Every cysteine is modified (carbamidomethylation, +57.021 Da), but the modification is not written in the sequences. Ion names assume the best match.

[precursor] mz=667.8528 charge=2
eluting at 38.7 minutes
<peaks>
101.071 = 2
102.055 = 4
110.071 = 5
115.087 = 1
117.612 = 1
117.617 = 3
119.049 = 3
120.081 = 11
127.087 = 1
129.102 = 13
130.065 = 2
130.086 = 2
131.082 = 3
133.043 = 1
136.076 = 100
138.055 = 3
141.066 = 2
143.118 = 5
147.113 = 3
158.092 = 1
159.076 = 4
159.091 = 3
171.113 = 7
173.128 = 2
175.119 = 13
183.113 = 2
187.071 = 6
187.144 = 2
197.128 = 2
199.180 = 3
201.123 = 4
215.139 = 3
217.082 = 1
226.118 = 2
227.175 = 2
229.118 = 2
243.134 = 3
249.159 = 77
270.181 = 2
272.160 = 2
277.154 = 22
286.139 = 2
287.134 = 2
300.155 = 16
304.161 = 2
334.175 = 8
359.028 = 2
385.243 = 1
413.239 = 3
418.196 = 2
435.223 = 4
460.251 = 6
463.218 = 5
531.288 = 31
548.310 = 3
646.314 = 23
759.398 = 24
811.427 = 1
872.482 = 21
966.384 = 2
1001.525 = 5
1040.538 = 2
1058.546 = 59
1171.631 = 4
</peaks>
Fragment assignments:
mz,ion
175.119,y(1) +R
304.161,y(2) +E
460.251,y(4) +GV
531.288,y(5) +A
646.314,y(6) +D
759.398,y(7) +L
872.482,y(8) +L
1001.525,y(9) +E
1058.546,y(10) +G
1171.631,y(11) +L
277.154,b(2) +YL
334.175,b(3) +G
463.218,b(4) +E
158.092,y(1)-NH3
287.134,y(2)-NH3
1040.538,y(10)-H2O
249.159,a(2)
435.223,a(4)
143.118,internal-LG-CO
159.076,internal-GE-CO
171.113,internal-LG
187.071,internal-GE
199.180,internal-LL-CO
201.123,internal-LD-CO
215.139,internal-EL-CO
227.175,internal-LL
229.118,internal-LD
243.134,internal-EL
286.139,internal-GVE
300.155,internal-LGE
413.239,internal-LGEL
102.055,Imm-E
136.076,Imm-Y
Plausible peptides:
1. YLGELLDAGVER	99%
Molecular formula: C59H95N15O20
Precursor error: +2.4 ppm
Matched intensity: 85%
Source protein: Redox-sensing transcriptional repressor Rex (rex, C7GH79)

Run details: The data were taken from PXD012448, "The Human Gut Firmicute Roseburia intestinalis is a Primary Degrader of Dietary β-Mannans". Biological source: Roseburia intestinalis L1-82. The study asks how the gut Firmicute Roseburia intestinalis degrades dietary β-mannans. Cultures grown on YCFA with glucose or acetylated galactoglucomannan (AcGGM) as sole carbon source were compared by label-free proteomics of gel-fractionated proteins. Sample conditions: strain: L1-82; genome: PRJNA30005; medium: YCFA with 0.5% glucose; time: mid-exponential phase. The digesting enzyme was trypsin. MS/MS on Q Exactive, fragmentation by HCD.